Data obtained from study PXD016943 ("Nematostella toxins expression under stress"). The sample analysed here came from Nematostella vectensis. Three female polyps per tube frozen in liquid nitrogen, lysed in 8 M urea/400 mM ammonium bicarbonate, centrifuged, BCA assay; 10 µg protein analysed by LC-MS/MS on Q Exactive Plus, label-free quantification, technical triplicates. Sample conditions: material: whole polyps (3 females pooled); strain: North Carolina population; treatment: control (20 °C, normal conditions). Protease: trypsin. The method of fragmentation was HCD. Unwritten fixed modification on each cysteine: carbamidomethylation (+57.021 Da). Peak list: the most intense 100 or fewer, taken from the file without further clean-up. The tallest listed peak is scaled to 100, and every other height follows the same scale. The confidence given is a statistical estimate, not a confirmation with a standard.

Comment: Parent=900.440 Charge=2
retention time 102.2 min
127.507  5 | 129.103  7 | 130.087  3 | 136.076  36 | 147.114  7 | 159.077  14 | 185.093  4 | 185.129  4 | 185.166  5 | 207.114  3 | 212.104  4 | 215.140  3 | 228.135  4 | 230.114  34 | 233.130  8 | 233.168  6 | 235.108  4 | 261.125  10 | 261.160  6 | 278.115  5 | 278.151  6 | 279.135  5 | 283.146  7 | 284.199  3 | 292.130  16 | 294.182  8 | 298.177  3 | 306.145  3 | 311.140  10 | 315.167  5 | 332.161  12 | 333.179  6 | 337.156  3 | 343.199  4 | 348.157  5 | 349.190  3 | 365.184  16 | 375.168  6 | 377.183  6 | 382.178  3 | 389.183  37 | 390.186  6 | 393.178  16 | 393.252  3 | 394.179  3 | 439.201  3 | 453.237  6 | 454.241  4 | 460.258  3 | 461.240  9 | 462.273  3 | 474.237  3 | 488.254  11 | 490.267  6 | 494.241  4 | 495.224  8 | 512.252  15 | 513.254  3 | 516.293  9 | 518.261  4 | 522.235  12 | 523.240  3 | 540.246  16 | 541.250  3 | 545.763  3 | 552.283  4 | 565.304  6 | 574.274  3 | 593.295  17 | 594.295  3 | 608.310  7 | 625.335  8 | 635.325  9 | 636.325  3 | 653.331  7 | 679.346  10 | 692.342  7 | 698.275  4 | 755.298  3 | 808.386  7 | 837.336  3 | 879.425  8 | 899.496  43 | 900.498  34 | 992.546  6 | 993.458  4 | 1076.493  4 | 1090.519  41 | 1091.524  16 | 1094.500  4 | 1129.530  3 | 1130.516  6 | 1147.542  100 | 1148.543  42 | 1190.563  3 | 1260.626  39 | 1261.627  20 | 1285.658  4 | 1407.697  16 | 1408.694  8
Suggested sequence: TGAYFLGPNAENGN[Deamidated]VFK, 60%; or TGAYFLGPNAEN[Deamidated]GNVFK, 35%
These differ only in where the modification sits.
Species: Nematostella vectensis
Peaks accounted for under the best match: 129.103 is y1-H2O+, 130.087 is y1-NH3+, 136.076 is imm(Y), 147.114 is y1+, 159.077 is b2+, 207.114 is int. AY-CO, 212.104 is b3-H2O+, 230.114 is b3+, 233.168 is int. FL-CO, 235.108 is int. AY, 261.160 is int. FL, 283.146 is int. YF-CO, 292.130 is int. GAY, 294.182 is y2+, 311.140 is int. YF, 365.184 is a4+, 375.168 is b4-H2O+, 382.178 is int. AYF, 393.178 is b4+, 393.252 is y3+, 394.179 is b4+ 13C, 439.201 is int. GAYF, 490.267 is y4-H2O+, 512.252 is a5+, 513.254 is a5+ 13C, 522.235 is b5-H2O+, 523.240 is b5-H2O+ 13C, 540.246 is b5+, 541.250 is b5+ 13C, 545.763 is y10++, 565.304 is y5+, 574.274 is y11++, 625.335 is a6+, 635.325 is b6-H2O+, 636.325 is b6-H2O+ 13C, 653.331 is b6+, 679.346 is y6+, 692.342 is b7-H2O+, 808.386 is y7+, 879.425 is y8+, 993.458 is y9+, 1090.519 is y10+, 1091.524 is y10+ 13C, 1129.530 is y11-H2O+, 1130.516 is y11-NH3+, 1147.542 is y11+, 1148.543 is y11+ 13C, 1260.626 is y12+, 1261.627 is y12+ 13C, 1407.697 is y13+, 1408.694 is y13+ 13C